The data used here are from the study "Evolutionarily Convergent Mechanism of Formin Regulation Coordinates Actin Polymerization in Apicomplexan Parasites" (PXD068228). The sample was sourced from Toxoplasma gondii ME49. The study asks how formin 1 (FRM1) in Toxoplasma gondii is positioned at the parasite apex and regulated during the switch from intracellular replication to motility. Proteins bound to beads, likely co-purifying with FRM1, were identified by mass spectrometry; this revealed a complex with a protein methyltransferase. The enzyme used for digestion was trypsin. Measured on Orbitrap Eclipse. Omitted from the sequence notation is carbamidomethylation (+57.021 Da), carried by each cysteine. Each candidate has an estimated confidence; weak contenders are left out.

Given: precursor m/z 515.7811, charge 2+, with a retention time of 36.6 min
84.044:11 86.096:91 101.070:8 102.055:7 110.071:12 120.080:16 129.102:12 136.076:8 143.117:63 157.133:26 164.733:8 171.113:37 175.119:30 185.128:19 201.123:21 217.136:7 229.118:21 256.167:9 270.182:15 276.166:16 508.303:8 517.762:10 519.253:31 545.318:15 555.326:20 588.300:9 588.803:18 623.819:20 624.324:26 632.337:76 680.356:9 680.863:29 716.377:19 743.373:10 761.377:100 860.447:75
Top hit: GIVELNETR, probability 99%
Molecular formula: C43H75N13O16; Error: +2.1 ppm; Bonds covered: 6 of 8; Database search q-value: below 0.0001; Precursor neutral mass: 1029.548 Da; Order not shown by the fragments: G1-I2, N6-E7
What each peak is: 175.119 is y1, 276.166 is y2, 519.253 is y4, 632.337 is y5, 761.377 is y6, 860.447 is y7, 171.113 is b2, 270.182 is b3, 743.373 is y6-H2O, 143.117 is a2, 201.123 is internal VE-CO, 229.118 is internal VE, 84.044 is Imm-E-H2O, 86.096 is Imm-L/I, 102.055 is Imm-E